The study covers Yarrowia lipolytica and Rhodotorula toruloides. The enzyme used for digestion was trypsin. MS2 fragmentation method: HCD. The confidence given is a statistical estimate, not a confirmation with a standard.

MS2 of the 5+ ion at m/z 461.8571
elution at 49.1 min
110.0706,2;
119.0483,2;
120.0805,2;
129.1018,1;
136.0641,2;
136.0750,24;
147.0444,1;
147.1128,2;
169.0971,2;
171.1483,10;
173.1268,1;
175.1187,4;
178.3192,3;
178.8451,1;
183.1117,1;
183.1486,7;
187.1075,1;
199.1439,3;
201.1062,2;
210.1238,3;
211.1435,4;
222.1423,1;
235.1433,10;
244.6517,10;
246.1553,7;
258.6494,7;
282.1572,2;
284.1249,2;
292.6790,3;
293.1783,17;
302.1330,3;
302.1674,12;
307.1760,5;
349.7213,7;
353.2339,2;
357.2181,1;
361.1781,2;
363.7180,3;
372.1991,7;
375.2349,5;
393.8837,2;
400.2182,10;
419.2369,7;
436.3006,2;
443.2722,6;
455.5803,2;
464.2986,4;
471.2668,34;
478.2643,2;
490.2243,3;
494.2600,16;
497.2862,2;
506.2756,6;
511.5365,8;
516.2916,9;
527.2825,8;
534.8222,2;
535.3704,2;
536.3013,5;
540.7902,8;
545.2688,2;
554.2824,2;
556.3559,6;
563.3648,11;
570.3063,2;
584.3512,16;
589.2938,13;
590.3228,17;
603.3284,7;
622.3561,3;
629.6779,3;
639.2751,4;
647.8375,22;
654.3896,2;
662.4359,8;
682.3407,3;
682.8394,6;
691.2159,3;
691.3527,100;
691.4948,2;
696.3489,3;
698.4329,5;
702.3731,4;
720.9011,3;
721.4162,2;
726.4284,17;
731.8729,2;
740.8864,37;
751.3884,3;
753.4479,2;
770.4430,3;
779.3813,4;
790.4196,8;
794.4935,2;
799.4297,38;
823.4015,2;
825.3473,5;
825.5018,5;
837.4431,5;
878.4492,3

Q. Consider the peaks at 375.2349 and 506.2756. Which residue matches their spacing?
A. It works out to 131.0407, which fits methionine (M) (residue mass 131.0405).

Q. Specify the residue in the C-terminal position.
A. Residue: arginine (R).

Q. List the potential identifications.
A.
1) YVRPPIVVSDVSRPHPMTVR: 99%

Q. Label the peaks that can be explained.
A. 175.1187 -> y1, 375.2349 -> y3, 506.2756 -> y4, 603.3284 -> y5, 302.1674 -> y5++, 837.4431 -> y7, 540.7902 -> y9++, 590.3228 -> y10++, 393.8837 -> y10+++, 647.8375 -> y11++, 691.3527 -> y12++, 740.8864 -> y13++, 494.2600 -> y13+++, 790.4196 -> y14++, 527.2825 -> y14+++, 629.6779 -> y17+++, 419.2369 -> b3, 210.1238 -> b3++, 516.2916 -> b4, 258.6494 -> b4++, 307.1760 -> b5++, 726.4284 -> b6, 363.7180 -> b6++, 825.5018 -> b7, 682.3407 -> y12-H2O++, 682.8394 -> y12-NH3++, 235.1433 -> a2, 698.4329 -> a6, 169.0971 -> int. VS-H2O, 171.1483 -> int. VV-CO, 183.1486 -> int. PI-CO, 187.1075 -> int. VS, 199.1439 -> int. VV, 211.1435 -> int. PI, 284.1249 -> int. VSD-H2O, 302.1330 -> int. VSD, 464.2986 -> int. RPPI, 110.0706 -> immonium H, 136.0750 -> immonium Y

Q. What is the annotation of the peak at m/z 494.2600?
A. The peak at m/z 494.2600 comes from y13+++, that is, the last 13 residues (VSDVSRPHPMTVR), charge 3+.

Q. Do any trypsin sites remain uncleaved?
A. The peptide contains none.

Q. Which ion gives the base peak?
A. The ion observed at m/z 691.3527 is y12++. It represents the last 12 residues (SDVSRPHPMTVR), charge 2+.

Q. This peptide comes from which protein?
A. 5-methyltetrahydropteroyltriglutamate--homocysteine S-methyltransferase (Rt10032_c10g4171, A0A511KL18, Rhodotorula toruloides), residues 527 to 546 (not unique: other genes encoding it, 3).